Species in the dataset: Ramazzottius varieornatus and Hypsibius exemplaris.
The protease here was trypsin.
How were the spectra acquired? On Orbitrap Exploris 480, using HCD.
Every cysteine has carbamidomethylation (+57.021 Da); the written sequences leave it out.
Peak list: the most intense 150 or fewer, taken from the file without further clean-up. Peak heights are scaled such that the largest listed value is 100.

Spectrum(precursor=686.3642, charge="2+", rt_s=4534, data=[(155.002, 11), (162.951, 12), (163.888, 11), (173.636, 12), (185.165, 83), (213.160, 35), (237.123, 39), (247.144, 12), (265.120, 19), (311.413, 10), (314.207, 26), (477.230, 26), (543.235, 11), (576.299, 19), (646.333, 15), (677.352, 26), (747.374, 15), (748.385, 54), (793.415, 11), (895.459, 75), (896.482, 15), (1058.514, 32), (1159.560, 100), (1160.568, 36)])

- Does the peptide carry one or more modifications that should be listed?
  No, there is none to report.

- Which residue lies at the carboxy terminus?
  Lysine, written K.

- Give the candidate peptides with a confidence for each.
  VITYFATVGASDK (prob. 99%)

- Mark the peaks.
  y5 477.230, y6 576.299, y7 677.352, y8 748.385, y9 895.459, y10 1058.514, y11 1159.560, b2 213.160, b3 314.207, a2 185.165, internal TY-CO 237.123, internal TY 265.120, y11 M+1 1160.568

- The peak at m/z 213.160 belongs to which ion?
  The signal at m/z 213.160 is annotated b2: the first 2 residues (VI), charge 1+.

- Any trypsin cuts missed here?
  No site was missed.

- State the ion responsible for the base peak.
  The signal at m/z 1159.560 is annotated y11: the last 11 residues (TYFATVGASDK), charge 1+.

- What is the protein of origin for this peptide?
  Myosin heavy chain (RvY_18124-1, A0A1D1W4M8, Ramazzottius varieornatus), residues 193 to 205 (not unique: other genes encoding it, 2).